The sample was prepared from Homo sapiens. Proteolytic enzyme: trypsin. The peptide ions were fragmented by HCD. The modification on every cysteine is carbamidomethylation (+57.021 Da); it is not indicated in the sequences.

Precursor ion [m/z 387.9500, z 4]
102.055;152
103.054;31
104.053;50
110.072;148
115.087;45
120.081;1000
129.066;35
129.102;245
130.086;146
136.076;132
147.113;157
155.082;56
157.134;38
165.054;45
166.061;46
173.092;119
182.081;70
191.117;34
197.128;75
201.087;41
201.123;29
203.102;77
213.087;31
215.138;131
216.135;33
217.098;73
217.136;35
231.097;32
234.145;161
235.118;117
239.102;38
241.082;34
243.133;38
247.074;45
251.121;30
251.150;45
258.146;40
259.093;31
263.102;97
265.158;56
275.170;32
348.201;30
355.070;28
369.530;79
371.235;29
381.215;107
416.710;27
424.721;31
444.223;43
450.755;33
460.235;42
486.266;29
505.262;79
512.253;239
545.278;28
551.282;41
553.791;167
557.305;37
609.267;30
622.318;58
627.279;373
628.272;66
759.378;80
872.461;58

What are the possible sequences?
* AEELPHIHAFEQK (confidence 0.99)

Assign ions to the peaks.
102.055 -> E immonium; 110.072 -> H immonium; 120.081 -> F immonium; 129.102 -> y1-H2O; 130.086 -> y1-NH3; 147.113 -> y1; 173.092 -> a2; 201.087 -> b2; 215.138 -> internal EL-CO; 231.097 -> internal EE-CO; 235.118 -> internal PH; 241.082 -> internal EE-H2O; 243.133 -> internal EL; 251.150 -> internal HI; 258.146 -> y2-NH3; 259.093 -> internal EE; 275.170 -> y2; 348.201 -> internal LPH; 369.530 -> y9^3+; 505.262 -> y8^2+; 545.278 -> y9-NH3^2+; 551.282 -> y4; 553.791 -> y9^2+; 622.318 -> y5; 759.378 -> y6; 872.461 -> y7

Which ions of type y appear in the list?
y1, y2, y4, y5, y6, y7, y8 and y9.

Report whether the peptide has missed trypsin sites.
No.

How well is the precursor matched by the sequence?
Referenced to the computed m/z of 387.9506, the error is -1.5 ppm.

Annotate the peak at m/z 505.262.
You are looking at y8^2+ at m/z 505.262, which corresponds to the last 8 residues (HIHAFEQK), charge 2+.